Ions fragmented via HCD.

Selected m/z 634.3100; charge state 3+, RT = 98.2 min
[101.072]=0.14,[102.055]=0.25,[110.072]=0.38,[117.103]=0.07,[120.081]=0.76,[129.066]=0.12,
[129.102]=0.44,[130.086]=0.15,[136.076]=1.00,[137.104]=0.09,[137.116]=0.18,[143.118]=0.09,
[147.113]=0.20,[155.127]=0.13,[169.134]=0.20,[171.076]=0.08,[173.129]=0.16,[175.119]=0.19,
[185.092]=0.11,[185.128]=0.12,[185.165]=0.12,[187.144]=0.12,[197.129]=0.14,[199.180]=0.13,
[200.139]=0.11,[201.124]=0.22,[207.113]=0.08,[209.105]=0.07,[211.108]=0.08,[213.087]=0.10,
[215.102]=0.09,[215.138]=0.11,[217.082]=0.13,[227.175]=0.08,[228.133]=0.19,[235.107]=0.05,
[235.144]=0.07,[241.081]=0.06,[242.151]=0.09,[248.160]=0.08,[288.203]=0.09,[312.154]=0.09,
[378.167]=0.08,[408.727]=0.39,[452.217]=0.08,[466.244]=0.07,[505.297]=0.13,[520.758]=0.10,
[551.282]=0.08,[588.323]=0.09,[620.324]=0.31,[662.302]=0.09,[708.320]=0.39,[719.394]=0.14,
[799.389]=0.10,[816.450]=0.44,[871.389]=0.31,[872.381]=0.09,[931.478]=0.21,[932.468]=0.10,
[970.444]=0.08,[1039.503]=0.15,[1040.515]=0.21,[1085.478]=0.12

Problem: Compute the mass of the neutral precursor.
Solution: It is 1899.908 Da, since (m/z − 1.00728) × 3 gives that value.

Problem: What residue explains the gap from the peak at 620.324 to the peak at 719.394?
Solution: Gap of 99.070 observed, consistent with residue mass 99.068 for valine (V).

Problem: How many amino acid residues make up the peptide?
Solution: It has 17 residues.

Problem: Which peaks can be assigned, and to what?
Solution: [(147.113, "y(1)"), (248.160, "y(2)"), (505.297, "y(5)"), (620.324, "y(6)"), (719.394, "y(7)"), (816.450, "y(8)"), (408.727, "y(8)^2"), (931.478, "y(9)"), (466.244, "y(9)^2"), (708.320, "b(6)"), (871.389, "b(7)"), (970.444, "b(8)"), (1085.478, "b(9)"), (129.102, "y(1)-H2O"), (130.086, "y(1)-NH3"), (169.134, "PV-CO internal"), (173.129, "TV-CO internal"), (185.092, "DP-CO internal"), (197.129, "PV internal"), (201.124, "TV internal"), (207.113, "SF-CO internal"), (213.087, "DP internal"), (215.102, "VD internal"), (217.082, "TD internal"), (235.107, "SF internal"), (312.154, "VDP internal"), (378.167, "YVD internal"), (102.055, "immonium E"), (120.081, "immonium F"), (136.076, "immonium Y")]

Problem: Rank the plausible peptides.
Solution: KTDSFEYVDPVDGTVTK
Certainty: confident, 99%